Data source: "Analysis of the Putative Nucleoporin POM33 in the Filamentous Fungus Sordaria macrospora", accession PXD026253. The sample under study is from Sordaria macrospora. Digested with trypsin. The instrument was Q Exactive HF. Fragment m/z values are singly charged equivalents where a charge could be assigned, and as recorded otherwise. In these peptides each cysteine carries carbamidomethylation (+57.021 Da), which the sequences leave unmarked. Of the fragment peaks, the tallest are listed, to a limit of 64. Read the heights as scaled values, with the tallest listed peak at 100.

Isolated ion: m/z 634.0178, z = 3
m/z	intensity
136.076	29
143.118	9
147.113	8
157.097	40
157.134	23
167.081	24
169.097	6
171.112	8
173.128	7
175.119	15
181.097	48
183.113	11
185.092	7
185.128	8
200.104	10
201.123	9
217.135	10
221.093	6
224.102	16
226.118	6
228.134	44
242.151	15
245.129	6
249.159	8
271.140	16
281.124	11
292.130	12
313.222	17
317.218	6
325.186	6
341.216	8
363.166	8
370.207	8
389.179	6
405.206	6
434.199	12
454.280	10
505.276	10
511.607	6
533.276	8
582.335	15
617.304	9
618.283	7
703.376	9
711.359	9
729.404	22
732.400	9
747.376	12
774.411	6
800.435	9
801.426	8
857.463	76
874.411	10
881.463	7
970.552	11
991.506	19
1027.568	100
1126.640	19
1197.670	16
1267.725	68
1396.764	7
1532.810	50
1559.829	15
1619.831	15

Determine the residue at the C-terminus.
The residue is lysine (K).

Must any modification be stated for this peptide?
None.

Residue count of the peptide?
21 residues in total.

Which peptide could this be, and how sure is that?
VGAIYGAAAVGLGAFGAHGLK 99%

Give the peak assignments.
Imm-Y	136.076
int AV-CO	143.118
y1	147.113
b2	157.097
int AI-CO	157.134
int AV	171.112
int AI	185.128
int GAA	200.104
int YG	221.093
b3	228.134
int GAI	242.151
int GAAA	271.140
int YGA	292.130
a4	313.222
y3	317.218
b4	341.216
int YGAA	363.166
y4	454.280
y6	582.335
b8	703.376
y7	729.404
b9	774.411
y8	800.435
y9	857.463
y10	970.552
y11	1027.568
y12	1126.640
y13	1197.670
y16	1396.764
y17	1559.829